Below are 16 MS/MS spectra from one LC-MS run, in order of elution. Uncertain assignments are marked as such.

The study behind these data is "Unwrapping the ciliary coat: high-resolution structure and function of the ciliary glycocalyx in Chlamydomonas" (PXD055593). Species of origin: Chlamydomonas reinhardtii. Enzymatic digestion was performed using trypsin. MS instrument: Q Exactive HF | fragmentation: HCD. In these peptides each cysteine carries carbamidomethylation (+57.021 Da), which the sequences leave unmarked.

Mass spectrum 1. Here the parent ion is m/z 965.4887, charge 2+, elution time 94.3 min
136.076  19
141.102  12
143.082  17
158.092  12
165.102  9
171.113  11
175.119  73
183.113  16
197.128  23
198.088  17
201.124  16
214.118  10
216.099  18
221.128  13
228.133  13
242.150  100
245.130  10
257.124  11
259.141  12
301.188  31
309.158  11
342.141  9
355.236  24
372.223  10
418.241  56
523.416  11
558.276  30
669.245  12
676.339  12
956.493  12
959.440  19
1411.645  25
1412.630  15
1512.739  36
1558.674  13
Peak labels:
* 143.082 = b2
* 158.092 = y1-NH3
* 171.113 = int. AV
* 175.119 = y1
* 242.150 = b3
* 245.130 = int. FP
* 259.141 = y2-NH3
* 355.236 = b4
* 418.241 = y4
* 558.276 = y10++
* 959.440 = y9
* 1411.645 = y13-NH3
* 1512.739 = b14
First choice: AAVIFPTDRPAEEDAATR
Estimated confidence: 0.90
Competing matches: -
Elemental formula: C83H132N24O29
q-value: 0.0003
Taxon: Chlamydomonas reinhardtii
Order not shown by the fragments: F5-D8, P10-D14, A15-T17

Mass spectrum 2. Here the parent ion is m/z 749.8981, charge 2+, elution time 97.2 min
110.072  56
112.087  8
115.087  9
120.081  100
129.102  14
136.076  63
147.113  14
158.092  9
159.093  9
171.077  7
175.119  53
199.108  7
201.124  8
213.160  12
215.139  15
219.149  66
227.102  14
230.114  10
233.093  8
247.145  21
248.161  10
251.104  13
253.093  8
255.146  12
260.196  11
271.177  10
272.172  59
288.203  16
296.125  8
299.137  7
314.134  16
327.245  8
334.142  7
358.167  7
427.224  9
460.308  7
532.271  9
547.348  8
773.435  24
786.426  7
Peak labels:
* 120.081 = immonium F
* 129.102 = y1-H2O
* 136.076 = immonium Y
* 147.113 = y1
* 199.108 = int. PE-CO
* 201.124 = int. SI
* 213.160 = int. IV
* 219.149 = a2
* 227.102 = int. PE
* 230.114 = int. TQ
* 233.093 = int. YS-H2O
* 247.145 = b2
* 248.161 = y2
* 251.104 = int. YS
* 296.125 = int. PES-H2O
* 314.134 = int. PES
* 460.308 = y4
* 547.348 = y5
* 773.435 = y7
First choice: FVYSTQPESIVTK
Estimated confidence: 0.75
Competing matches: -

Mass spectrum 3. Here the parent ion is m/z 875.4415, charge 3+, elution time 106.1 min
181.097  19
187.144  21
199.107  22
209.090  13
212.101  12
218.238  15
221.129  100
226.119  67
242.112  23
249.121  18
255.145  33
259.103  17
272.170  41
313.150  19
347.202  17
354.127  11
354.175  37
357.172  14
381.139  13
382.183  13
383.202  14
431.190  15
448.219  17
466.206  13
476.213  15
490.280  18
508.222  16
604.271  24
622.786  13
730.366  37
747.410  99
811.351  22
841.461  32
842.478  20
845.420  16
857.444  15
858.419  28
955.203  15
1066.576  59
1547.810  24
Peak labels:
* 221.129 = a2
* 249.121 = b2
* 259.103 = int. SGN
* 313.150 = int. NPT
* 347.202 = y3
* 354.175 = int. PQQ
* 382.183 = int. PFH
* 604.271 = b6
* 841.461 = y7
* 1066.576 = y9
* 1547.810 = y13
First choice: TFSGNPTISGNPQQQPQPFHITAR selected as M+1
Estimated confidence: 0.65
Competing matches: TFSGN[Deamidated]PTISGNPQQQPQPFHITAR (0.10); TFSGNPTISGN[Deamidated]PQQQPQPFHITAR (0.10)
Taxon: Chlamydomonas reinhardtii

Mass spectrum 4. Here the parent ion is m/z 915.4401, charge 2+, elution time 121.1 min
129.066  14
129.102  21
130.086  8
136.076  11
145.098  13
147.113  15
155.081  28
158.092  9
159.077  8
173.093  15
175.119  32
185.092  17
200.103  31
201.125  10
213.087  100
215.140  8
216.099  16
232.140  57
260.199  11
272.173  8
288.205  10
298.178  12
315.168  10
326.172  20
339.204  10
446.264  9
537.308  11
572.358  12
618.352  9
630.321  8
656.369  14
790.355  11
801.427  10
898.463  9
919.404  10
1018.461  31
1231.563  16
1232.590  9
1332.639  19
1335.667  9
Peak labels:
* 129.066 = b2
* 129.102 = y1-H2O
* 130.086 = y1-NH3
* 147.113 = y1
* 200.103 = b3
* 537.308 = y5
First choice: AGAASGTDVNTAFESFGVK selected as M+1
Estimated confidence: 0.40
Competing matches: AGAASGTDVN[Deamidated]TAFESFGVK (0.15); LSSNM[Oxidation]QIGGMRYGGNTK (0.05)

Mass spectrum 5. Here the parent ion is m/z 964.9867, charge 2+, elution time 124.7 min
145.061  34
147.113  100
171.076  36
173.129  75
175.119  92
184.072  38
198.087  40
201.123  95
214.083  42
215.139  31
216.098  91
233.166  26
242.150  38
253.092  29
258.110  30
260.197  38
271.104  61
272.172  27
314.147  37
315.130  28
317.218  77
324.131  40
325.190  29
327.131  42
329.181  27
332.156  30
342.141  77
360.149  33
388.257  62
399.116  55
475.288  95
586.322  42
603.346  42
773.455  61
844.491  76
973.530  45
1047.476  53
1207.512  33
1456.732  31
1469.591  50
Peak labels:
* 145.061 = b2
* 147.113 = y1
* 198.087 = int. QS-H2O
* 214.083 = b3-H2O
* 216.098 = int. QS
* 242.150 = int. LQ
* 258.110 = int. EAG
* 260.197 = y2
* 271.104 = b4-H2O
* 317.218 = y3
* 325.190 = int. GALT[Dehydrated]
* 329.181 = int. LQS
* 332.156 = a5
* 342.141 = b5-H2O
* 360.149 = b5
* 388.257 = y4
* 475.288 = y5
* 586.322 = y6-NH3
* 603.346 = y6
* 773.455 = y8
* 844.491 = y9
* 973.530 = y10
* 1456.732 = y15
First choice: SGSGALT[Dehydrated]GDDLEAGLQSAGLK
Estimated confidence: 0.20
Competing matches: SGSGALTGD[Dehydrated]DLEAGLQSAGLK (0.20); SGSGALTGDD[Dehydrated]LEAGLQSAGLK (0.20); SGS[Dehydrated]GALTGDDLEAGLQSAGLK (0.20)

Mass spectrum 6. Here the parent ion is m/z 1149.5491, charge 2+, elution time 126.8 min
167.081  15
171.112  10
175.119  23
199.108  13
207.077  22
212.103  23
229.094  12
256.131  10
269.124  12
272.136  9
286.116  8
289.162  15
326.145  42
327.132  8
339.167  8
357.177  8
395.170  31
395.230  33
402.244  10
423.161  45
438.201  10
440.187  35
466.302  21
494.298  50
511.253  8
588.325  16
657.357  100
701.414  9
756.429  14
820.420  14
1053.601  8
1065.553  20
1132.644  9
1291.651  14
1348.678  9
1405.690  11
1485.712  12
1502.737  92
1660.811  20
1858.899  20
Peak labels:
* 171.112 = int. PT-CO
* 175.119 = y1
* 199.108 = int. PT
* 212.103 = b3
* 229.094 = int. GGN
* 256.131 = int. PTG
* 269.124 = b4
* 272.136 = y2-NH3
* 286.116 = int. GGGN
* 289.162 = y2
* 326.145 = b5
* 357.177 = int. PTGT
* 402.244 = y3
* 423.161 = b6-NH3
* 438.201 = int. PGGPE
* 440.187 = b6
* 511.253 = int. PTGTPG
* 588.325 = y4
* 701.414 = y5
* 1065.553 = y8
* 1291.651 = y10
* 1348.678 = y11
* 1405.690 = y12
* 1485.712 = y13-NH3
* 1502.737 = y13
* 1660.811 = y15
* 1858.899 = y17
First choice: PGGGGNPTGTPGGPESYNLWLNR
Estimated confidence: 0.99
Competing matches: -
Elemental formula: C100H148N30O33
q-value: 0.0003
Taxon: Chlamydomonas reinhardtii
Order not shown by the fragments: P1-G3, P7-T8, G9-T10, P14-E15, S16-N18

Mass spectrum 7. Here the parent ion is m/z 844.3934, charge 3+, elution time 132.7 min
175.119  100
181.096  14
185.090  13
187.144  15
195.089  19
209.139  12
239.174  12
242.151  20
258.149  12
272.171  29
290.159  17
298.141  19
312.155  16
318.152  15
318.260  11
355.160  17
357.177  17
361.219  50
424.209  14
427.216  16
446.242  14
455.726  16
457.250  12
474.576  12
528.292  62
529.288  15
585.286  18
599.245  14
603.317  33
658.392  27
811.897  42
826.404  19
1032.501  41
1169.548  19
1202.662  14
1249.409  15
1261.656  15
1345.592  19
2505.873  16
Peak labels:
* 175.119 = y1
* 298.141 = b3
* 355.160 = b4
* 357.177 = int. AEGV
* 427.216 = b8++
* 455.726 = b9++
* 457.250 = y4
* 528.292 = y5
* 1345.592 = y12
First choice: PAEGVYVHGLYLEGCGWDAGPQR
Estimated confidence: 0.90
Competing matches: -
Elemental formula: C113H163N31O34S
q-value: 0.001
Taxon: Chlamydomonas reinhardtii
Order not shown by the fragments: P1-E3, V5-H8, L10-Y11, L12-D18, G20-Q22

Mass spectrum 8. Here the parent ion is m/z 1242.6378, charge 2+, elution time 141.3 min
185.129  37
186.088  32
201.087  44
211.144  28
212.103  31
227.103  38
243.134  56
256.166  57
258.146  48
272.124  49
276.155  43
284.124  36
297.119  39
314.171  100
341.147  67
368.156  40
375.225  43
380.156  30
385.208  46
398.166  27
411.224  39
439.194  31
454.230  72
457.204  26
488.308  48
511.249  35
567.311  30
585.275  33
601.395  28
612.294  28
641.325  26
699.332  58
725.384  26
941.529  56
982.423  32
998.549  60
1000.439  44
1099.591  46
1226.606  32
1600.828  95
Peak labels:
* 186.088 = int. GGA
* 212.103 = int. GPG
* 256.166 = b3
* 258.146 = y2-H2O
* 276.155 = y2
* 284.124 = int. PEG
* 314.171 = int. ALE
* 341.147 = int. PGGE
* 375.225 = y3
* 385.208 = b4
* 411.224 = int. ALPE
* 454.230 = int. PGGEI
* 488.308 = y4
* 567.311 = int. PGGEII
* 601.395 = y5
* 699.332 = b8
* 941.529 = y9
* 998.549 = y10
* 1099.591 = y11
* 1600.828 = y16
First choice: AALEAEGGALPEGFATGPGGEIIVEK selected as M+1
Estimated confidence: 0.90
Competing matches: -
Elemental formula: C110H175N27O38
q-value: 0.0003
Order not shown by the fragments: A1-L3, A5-G8, A9-L10, P11-A15, P18-E21, E25-K26

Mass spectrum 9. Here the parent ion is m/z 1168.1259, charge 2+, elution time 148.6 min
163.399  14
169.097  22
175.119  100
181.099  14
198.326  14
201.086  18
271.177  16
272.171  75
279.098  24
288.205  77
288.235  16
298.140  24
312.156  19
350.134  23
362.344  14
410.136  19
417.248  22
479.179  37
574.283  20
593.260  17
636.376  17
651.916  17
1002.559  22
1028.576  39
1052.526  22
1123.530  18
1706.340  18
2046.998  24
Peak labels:
* 175.119 = y1
* 201.086 = int. AE
* 271.177 = y2-NH3
* 279.098 = b2
* 288.205 = y2
* 350.134 = b3
* 417.248 = y3
* 479.179 = b4
* 636.376 = y10++
* 1002.559 = y8
* 1028.576 = y17++
First choice: YDAELVKDELRPIVFEEIR selected as M+1
Estimated confidence: 0.90
Competing matches: -
Elemental formula: C106H168N26O33
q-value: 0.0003
Order not shown by the fragments: Y1-D2, L5-E9, L10-R11, P12-E16

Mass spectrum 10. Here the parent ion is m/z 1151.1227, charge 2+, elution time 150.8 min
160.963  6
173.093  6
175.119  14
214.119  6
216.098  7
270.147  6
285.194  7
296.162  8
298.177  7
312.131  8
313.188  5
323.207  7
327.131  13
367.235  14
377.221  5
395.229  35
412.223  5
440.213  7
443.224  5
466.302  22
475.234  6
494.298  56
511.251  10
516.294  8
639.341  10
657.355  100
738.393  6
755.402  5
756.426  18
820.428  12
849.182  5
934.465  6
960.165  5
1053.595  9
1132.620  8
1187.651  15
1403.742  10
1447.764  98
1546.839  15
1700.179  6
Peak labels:
* 214.119 = b3
* 216.098 = int. GGT
* 270.147 = int. PTA
* 285.194 = a4
* 298.177 = int. ISP
* 313.188 = b4
* 516.294 = y4
* 738.393 = b9-NH3
* 755.402 = b9
* 1187.651 = y11
* 1447.764 = y13
* 1546.839 = y14
First choice: VGGVGGTNLVPYPTATTISPRPF
Estimated confidence: 0.90
Competing matches: -
Elemental formula: C105H165N27O31
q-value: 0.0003
Order not shown by the fragments: V1-G3, G5-L9, P11-Y12, P13-S19, P20-F23

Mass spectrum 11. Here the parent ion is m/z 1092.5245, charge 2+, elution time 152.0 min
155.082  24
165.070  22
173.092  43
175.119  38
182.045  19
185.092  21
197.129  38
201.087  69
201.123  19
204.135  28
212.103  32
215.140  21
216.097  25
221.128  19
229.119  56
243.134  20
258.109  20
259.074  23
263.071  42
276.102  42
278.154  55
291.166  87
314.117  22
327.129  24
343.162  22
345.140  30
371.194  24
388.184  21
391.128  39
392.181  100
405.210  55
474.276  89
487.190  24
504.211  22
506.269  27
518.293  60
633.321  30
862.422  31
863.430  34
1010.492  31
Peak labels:
* 173.092 = a2
* 201.087 = b2
* 204.135 = y2
* 291.166 = y3
* 343.162 = int. DLN
* 345.140 = int. GTAD
* 371.194 = int. QLE
* 388.184 = y4-NH3
* 391.128 = int. DM[Oxidation]Q
* 405.210 = y4
* 504.211 = int. LDM[Oxidation]Q
* 518.293 = y5
* 633.321 = y6
* 862.422 = y9
* 863.430 = y9 iso1
First choice: AELDM[Oxidation]QLEQVFGTADLNSGK selected as M+2
Estimated confidence: 0.75
Competing matches: AELDM[Oxidation]Q[Deamidated]LEQVFGTADLNSGK selected as M+1 (0.10); AELDM[Oxidation]QLEQ[Deamidated]VFGTADLNSGK selected as M+1 (0.05)
Taxon: Chlamydomonas reinhardtii

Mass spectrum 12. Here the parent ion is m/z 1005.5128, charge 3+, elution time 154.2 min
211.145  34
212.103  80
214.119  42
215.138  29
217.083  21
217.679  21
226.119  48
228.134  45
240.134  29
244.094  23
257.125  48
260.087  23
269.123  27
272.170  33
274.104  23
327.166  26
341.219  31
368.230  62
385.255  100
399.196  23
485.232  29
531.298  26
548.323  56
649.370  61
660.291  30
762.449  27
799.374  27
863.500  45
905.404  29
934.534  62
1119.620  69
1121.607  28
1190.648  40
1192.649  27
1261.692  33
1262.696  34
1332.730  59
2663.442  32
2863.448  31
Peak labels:
* 211.145 = int. PL
* 214.119 = int. VN
* 215.138 = int. TL
* 217.083 = int. DT
* 228.134 = int. NI
* 240.134 = b3-H2O
* 257.125 = int. AAN
* 260.087 = int. SGD
* 274.104 = int. DGT
* 368.230 = y3-NH3
* 385.255 = y3
* 531.298 = y4-NH3
* 548.323 = y4
* 649.370 = y5
* 762.449 = y6
* 863.500 = y7
* 905.404 = b10-H2O
* 934.534 = y8
* 1119.620 = y10
* 1190.648 = y11
* 1261.692 = y12
* 1262.696 = y12 iso1
* 1332.730 = y13
First choice: LSGDGTSGTFASGDTVNIAAANAATLTYPLR selected as M+2
Estimated confidence: 0.85
Competing matches: -
Elemental formula: C129H206N36O47
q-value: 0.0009
Order not shown by the fragments: L1-I18, N22-A23, P29-R31

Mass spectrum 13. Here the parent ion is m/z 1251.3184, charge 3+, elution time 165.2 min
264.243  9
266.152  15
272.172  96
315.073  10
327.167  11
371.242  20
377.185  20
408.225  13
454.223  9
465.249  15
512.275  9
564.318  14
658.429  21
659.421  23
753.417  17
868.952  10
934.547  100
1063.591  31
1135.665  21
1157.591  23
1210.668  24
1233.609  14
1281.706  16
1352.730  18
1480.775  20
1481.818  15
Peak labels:
* 266.152 = int. PPA
* 272.172 = y2
* 327.167 = int. PQT
* 371.242 = y3
* 465.249 = int. PPAAGA
* 512.275 = int. PVDTV
* 934.547 = y10
* 1063.591 = y11
* 1157.591 = b11
* 1210.668 = y12
* 1281.706 = y13
* 1352.730 = y14
* 1480.775 = y16
First choice: SM[Oxidation]GLPVDTVLQPQTVTAAAASSQGAAAFEPPAAGAVVPR selected as M+2
Estimated confidence: 0.55
Competing matches: -

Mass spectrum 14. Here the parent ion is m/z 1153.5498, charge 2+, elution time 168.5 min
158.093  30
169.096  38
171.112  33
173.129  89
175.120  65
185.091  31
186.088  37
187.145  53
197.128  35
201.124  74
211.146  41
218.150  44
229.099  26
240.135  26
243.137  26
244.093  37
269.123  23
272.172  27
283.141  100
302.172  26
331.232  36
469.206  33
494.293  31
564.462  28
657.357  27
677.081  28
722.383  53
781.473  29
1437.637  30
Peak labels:
* 173.129 = a2
* 201.124 = b2
* 218.150 = y2
* 283.141 = int. PAN
* 302.172 = b3
* 331.232 = y3
* 494.293 = y4
* 722.383 = y6
* 1437.637 = y12
First choice: SLTPANADVDDLEENPMYLAK
Estimated confidence: 0.90
Competing matches: -
Elemental formula: C99H156N24O37S
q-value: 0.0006
Taxon: Chlamydomonas reinhardtii
Order not shown by the fragments: S1-L2, P4-V9, D10-N15, P16-M17, A20-K21

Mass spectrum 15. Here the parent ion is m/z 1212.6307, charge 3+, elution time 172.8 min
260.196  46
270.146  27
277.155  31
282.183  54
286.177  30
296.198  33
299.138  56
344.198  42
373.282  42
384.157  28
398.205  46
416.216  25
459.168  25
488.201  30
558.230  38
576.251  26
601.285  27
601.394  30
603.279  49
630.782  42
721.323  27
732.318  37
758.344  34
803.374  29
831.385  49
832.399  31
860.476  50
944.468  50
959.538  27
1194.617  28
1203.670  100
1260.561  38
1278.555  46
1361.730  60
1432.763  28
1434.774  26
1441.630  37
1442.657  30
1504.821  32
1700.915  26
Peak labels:
* 260.196 = y2
* 270.146 = b3-H2O
* 277.155 = int. YL
* 286.177 = int. TLA
* 344.198 = int. PFV
* 373.282 = y3
* 384.157 = int. GYY
* 398.205 = b5-H2O
* 416.216 = b5
* 558.230 = b6-H2O
* 576.251 = b6
* 601.394 = y5
* 603.279 = int. PFVSGD
* 758.344 = b8-H2O
* 860.476 = y8
* 959.538 = y9
* 1203.670 = y11
* 1260.561 = b14-H2O
* 1278.555 = b14
* 1361.730 = y13
* 1432.763 = y14
* 1441.630 = b15
* 1700.915 = y17-NH3
First choice: TVSGACTVASDATGYYLVVTLAAGTPFVSGDEVLIK selected as M+3
Estimated confidence: 0.90
Competing matches: -
Elemental formula: C162H258N38O54S
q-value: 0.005
Order not shown by the fragments: T1-A5, T7-G14, Y16-A22, G24-T25, P26-F27, S29-D31, E32-V33, I35-K36

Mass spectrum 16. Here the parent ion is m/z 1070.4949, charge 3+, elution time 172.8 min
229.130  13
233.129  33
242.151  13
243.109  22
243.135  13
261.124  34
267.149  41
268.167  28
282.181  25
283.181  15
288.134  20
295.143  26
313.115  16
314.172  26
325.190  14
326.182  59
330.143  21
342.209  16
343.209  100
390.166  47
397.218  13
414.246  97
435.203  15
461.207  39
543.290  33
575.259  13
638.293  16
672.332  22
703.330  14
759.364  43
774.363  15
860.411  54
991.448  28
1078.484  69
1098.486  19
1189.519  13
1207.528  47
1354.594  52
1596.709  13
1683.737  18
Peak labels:
* 229.130 = y2-NH3
* 233.129 = int. PY-CO
* 243.109 = int. NQ
* 243.135 = int. LE
* 261.124 = int. PY
* 267.149 = a2
* 295.143 = b2
* 314.172 = int. EAL
* 326.182 = y3-NH3
* 330.143 = int. SNQ
* 343.209 = y3
* 390.166 = int. PYE
* 397.218 = y4-NH3
* 414.246 = y4
* 435.203 = b4-H2O
* 461.207 = int. PYEA
* 543.290 = y5
* 638.293 = b6
* 672.332 = y6
* 703.330 = int. PYEALE
* 759.364 = y7
* 860.411 = y8
* 991.448 = y9
* 1078.484 = y10
* 1098.486 = b10
* 1189.519 = y11-H2O
* 1207.528 = y11
* 1354.594 = y12
* 1596.709 = y14
* 1683.737 = y15
First choice: FFGTANPYEALEALSNQFESMTSEEAPAR selected as M+2
Estimated confidence: 0.98
Competing matches: -
Elemental formula: C141H207N35O49S
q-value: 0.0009
Order not shown by the fragments: G3-N6, P7-A10, L11-L14, N16-Q17, P27-R29